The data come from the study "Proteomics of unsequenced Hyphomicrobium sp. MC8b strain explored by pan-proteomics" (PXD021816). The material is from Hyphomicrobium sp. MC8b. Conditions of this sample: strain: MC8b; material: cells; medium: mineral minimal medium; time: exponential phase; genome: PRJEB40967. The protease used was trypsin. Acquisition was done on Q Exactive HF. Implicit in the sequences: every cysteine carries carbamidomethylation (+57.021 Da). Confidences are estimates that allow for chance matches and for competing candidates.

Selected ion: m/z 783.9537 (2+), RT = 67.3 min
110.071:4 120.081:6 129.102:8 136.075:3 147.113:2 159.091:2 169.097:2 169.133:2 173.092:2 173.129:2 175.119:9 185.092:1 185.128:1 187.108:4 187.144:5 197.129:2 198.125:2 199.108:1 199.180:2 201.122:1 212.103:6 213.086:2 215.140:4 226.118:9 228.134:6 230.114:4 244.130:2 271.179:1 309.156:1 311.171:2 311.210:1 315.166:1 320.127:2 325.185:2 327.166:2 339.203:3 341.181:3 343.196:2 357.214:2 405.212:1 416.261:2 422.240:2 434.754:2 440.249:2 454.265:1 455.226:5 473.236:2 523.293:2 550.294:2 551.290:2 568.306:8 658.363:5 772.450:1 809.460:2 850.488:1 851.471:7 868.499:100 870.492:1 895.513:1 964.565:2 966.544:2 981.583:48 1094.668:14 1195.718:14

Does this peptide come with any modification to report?
No, nothing to report.

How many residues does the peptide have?
A total of 16 residues.

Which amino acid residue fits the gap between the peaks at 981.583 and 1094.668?
The observed gap, 113.085, agrees with the residue mass of leucine or isoleucine (L/I), 113.084.

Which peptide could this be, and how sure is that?
#1 GSVQTIIPLGANGAIR (prob. 0.99)

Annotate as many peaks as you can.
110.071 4 unassigned
120.081 6 unassigned
129.102 8 unassigned
136.075 3 unassigned
147.113 2 unassigned
159.091 2 unassigned
169.097 2 internal SV-18
169.133 2 unassigned
173.092 2 unassigned
173.129 2 unassigned
175.119 9 y1
185.092 1 unassigned
185.128 1 internal AI
187.108 4 internal SV
187.144 5 internal TI-28
197.129 2 internal TI-18
198.125 2 unassigned
199.108 1 unassigned
199.180 2 unassigned
201.122 1 unassigned
212.103 6 internal QT-18
213.086 2 unassigned
215.140 4 internal TI
226.118 9 b3-18
228.134 6 internal VQ
230.114 4 internal QT
244.130 2 b3
271.179 1 y2-17
309.156 1 unassigned
311.171 2 unassigned
311.210 1 unassigned
315.166 1 internal SVQ
320.127 2 unassigned
325.185 2 internal QTI-18
327.166 2 unassigned
339.203 3 internal PLGA
341.181 3 unassigned
343.196 2 internal QTI
357.214 2 unassigned
405.212 1 unassigned
416.261 2 y4
422.240 2 unassigned
434.754 2 y9^2
440.249 2 unassigned
454.265 1 unassigned
455.226 5 b5-18
473.236 2 b5
523.293 2 unassigned
550.294 2 unassigned
551.290 2 unassigned
568.306 8 b6-18
658.363 5 y7
772.450 1 unassigned
809.460 2 unassigned
850.488 1 unassigned
851.471 7 y9-17
868.499 100 y9
870.492 1 unassigned
895.513 1 unassigned
964.565 2 y10-17
966.544 2 unassigned
981.583 48 y10
1094.668 14 y11
1195.718 14 y12

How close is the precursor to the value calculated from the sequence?
By calculation the m/z is 783.9517, which means an error of +2.5 ppm.

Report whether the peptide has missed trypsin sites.
The peptide contains none.

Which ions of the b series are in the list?
b3 and b5.